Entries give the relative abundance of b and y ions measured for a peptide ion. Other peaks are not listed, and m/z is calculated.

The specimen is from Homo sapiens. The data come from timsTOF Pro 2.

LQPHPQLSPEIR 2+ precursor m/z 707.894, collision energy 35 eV
476.262	100 <b4>
939.526	95 <y8>
1240.668	71 <b11>
514.298	52 <y4>
842.473	51 <y7>
288.203	48 <y2>
1173.637	47 <y10>
901.489	46 <b8>
339.203	44 <b3>
573.314	38 <b5>
714.414	29 <y6>
417.246	28 <y3>
814.457	27 <b7>
1127.584	21 <b10>
242.150	12 <b2>
601.330	11 <y5>

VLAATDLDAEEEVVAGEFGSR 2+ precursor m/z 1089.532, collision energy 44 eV
466.241	100 <y4>
723.342	87 <y7>
921.479	65 <y9>
799.420	63 <b8>
822.410	58 <y8>
284.197	56 <b3>
571.309	56 <b6>
456.282	42 <b5>
684.393	40 <b7>
870.457	40 <b9>
1179.564	38 <y11>
595.283	25 <y5>
319.172	21 <y3>
355.234	21 <b4>
652.305	21 <y6>
1050.521	21 <y10>
999.499	19 <b10>

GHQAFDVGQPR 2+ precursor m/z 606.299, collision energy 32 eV
400.230	100 <y3>
1017.511	100 <y9>
671.347	95 <y6>
394.183	94 <b4>
556.320	83 <y5>
889.453	83 <y8>
323.146	65 <b3>
755.347	56 <b7>
457.252	52 <y4>
940.427	49 <b9>
818.416	46 <y7>
541.252	19 <b5>
656.279	17 <b6>

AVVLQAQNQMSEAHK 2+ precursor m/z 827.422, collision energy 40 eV
270.181	100 <b3>
571.283	93 <y5>
284.172	55 <y2>
355.209	53 <y3>
582.361	47 <b6>
383.265	42 <b4>
710.420	42 <b7>
1271.580	41 <y11>
944.425	33 <y8>
702.324	32 <y6>
830.383	26 <y7>
1072.484	26 <y9>
1143.521	26 <y10>
824.462	25 <b8>
511.324	24 <b5>
952.521	24 <b9>
1083.562	12 <b10>

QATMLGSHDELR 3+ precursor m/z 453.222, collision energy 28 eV
532.273	100 <y4>
335.169	91 <y5^2+>
407.196	71 <y7^2+>
463.738	63 <y8^2+>
417.246	55 <y3>
288.203	39 <y2>
378.685	33 <y6^2+>
579.782	31 <y10^2+>
813.385	29 <y7>
669.331	26 <y5>
926.469	26 <y8>
529.258	23 <y9^2+>
756.363	22 <y6>
615.301	21 <y11^2+>
602.297	16 <b6>
301.151	13 <b3>
545.275	12 <b5>

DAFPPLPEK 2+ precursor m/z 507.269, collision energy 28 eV
680.398	100 <y6>
276.155	46 <y2>
373.208	41 <y3>
827.466	37 <y7>
898.503	33 <y8>
583.345	21 <y5>
486.292	9 <y4>

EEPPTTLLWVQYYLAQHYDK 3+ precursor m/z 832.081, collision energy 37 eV
519.256	100 <y8^2+>
259.092	92 <b2>
714.351	92 <y11^2+>
761.358	86 <y6>
1021.523	85 <y16^2+>
664.817	82 <y10^2+>
1118.575	82 <y18^2+>
356.145	78 <b3>
1070.049	77 <y17^2+>
863.933	71 <y13^2+>
262.140	70 <y2>
600.788	70 <y9^2+>
425.203	67 <y3>
807.391	67 <y12^2+>
562.262	62 <y4>
874.442	62 <y7>
1037.505	53 <y8>
920.475	40 <y14^2+>
1166.609	38 <b10>
690.321	32 <y5>
381.182	18 <y6^2+>
554.246	18 <b5>
1200.568	14 <y9>
1328.627	14 <y10>

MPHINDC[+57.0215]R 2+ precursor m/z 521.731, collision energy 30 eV
564.219	100 <y4>
366.159	68 <b3>
677.304	58 <y5>
708.313	42 <b6>
911.415	42 <y7>
814.362	41 <y6>
335.150	33 <y2>
593.286	24 <b5>

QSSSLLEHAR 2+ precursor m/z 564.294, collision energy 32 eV
625.342	100 <y5>
383.215	98 <y3>
512.258	71 <y4>
503.246	41 <b5>
303.130	40 <b3>
912.490	40 <y8>
882.432	33 <b8>
246.156	25 <y2>
216.098	22 <b2>
738.426	19 <y6>
999.522	10 <y9>
825.458	8 <y7>

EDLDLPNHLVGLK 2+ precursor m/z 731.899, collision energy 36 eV
473.188	100 <b4>
877.525	87 <y8>
990.609	61 <y9>
317.218	46 <y3>
358.161	40 <b3>
586.272	39 <b5>
245.077	37 <b2>
260.197	33 <y2>
666.430	33 <y6>
416.287	25 <y4>
683.325	19 <b6>
934.427	19 <b8>
1105.636	10 <y10>
529.371	9 <y5>
1146.579	9 <b10>
1316.684	9 <b12>
797.368	8 <b7>

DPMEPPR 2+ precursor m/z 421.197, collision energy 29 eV
369.224	100 <y3>
629.308	91 <y5>
498.267	59 <y4>
213.087	31 <b2>
570.223	26 <b5>
272.172	24 <y2>
726.360	23 <y6>
344.127	20 <b3>

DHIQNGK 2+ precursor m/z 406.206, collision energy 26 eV
253.093	100 <b2>
318.177	83 <y3>
559.320	79 <y5>
366.177	71 <b3>
446.236	51 <y4>
494.236	50 <b4>
608.279	41 <b5>
696.379	23 <y6>

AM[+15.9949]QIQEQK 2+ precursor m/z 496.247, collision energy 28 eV
773.415	100 <y6>
532.273	98 <y4>
404.214	90 <y3>
645.357	53 <y5>
347.138	43 <b3>
920.451	21 <y7>
717.324	17 <b6>